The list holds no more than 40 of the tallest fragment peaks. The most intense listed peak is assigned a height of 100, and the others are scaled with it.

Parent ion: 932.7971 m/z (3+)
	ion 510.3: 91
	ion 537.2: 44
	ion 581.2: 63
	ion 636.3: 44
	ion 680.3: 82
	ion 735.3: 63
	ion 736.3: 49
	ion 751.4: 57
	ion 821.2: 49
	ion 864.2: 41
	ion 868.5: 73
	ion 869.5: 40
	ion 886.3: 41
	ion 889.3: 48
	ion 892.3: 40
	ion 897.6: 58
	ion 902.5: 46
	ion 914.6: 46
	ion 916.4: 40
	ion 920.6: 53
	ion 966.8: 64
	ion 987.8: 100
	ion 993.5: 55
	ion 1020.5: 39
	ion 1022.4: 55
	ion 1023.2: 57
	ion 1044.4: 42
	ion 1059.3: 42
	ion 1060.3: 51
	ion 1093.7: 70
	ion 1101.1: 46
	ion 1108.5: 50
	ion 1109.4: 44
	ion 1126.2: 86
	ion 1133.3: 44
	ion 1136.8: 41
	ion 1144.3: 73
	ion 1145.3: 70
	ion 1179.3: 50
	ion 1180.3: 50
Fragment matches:
510.3 y4
680.3 y6
1144.3 b22²⁺
581.2 y5
751.4 y7
993.5 y9
1108.5 b21²⁺
902.5 b17²⁺
1133.3 y21²⁺
1059.3 b20²⁺
886.3 b8
Leading candidate: DC(cam)AGQP(ox)QIIFIATGSEVELAVAAYEK
Confidence in the match: very weak, 35%
Next best: none found
Neutral mass: 2795.369 Da

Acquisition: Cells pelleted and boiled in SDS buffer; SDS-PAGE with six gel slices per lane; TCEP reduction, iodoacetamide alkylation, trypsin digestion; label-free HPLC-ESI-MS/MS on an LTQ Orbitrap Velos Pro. For digestion, trypsin was used. Mass spectrometer: LTQ Orbitrap Velos. Low-resolution MS/MS; allow 0.5 m/z on fragment masses.